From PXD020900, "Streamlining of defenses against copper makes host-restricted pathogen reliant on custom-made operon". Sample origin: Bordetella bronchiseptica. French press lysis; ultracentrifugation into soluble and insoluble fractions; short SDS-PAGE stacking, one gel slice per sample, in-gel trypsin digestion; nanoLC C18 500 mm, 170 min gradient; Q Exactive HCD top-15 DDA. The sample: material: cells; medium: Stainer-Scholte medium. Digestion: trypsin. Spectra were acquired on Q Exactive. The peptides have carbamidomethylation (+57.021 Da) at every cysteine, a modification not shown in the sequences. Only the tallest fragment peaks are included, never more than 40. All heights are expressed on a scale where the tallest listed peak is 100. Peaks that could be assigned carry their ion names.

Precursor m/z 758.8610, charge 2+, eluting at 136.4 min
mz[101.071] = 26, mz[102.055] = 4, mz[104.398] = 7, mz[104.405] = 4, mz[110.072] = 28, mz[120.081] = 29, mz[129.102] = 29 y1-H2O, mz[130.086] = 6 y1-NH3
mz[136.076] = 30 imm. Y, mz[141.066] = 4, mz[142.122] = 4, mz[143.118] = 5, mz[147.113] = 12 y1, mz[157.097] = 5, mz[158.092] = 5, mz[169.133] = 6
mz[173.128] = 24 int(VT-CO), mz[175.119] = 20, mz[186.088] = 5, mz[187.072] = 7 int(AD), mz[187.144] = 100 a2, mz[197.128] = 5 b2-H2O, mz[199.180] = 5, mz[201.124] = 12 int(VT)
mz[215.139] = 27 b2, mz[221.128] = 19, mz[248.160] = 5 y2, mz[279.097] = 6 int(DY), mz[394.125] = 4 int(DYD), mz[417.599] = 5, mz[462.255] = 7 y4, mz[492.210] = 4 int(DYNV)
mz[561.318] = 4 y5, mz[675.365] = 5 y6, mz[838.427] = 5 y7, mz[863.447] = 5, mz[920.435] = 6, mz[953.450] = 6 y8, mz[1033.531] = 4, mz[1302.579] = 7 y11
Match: TIADYDYNVDVTK [0.99]
PTMs: none
Elemental formula: C67H101N15O25
Calculated monoisotopic mass: 1515.7093 Da
Mass error: -1.2 ppm
Explained intensity: 61%
Protein match: Fructose-1,6-bisphosphate aldolase (fba, A0ABR4R8W4)
Taxon: Bordetella bronchiseptica
Neutral mass: 1515.707 Da
Residues whose order the peaks leave open: T1-I2, A3-Y5, D10-V11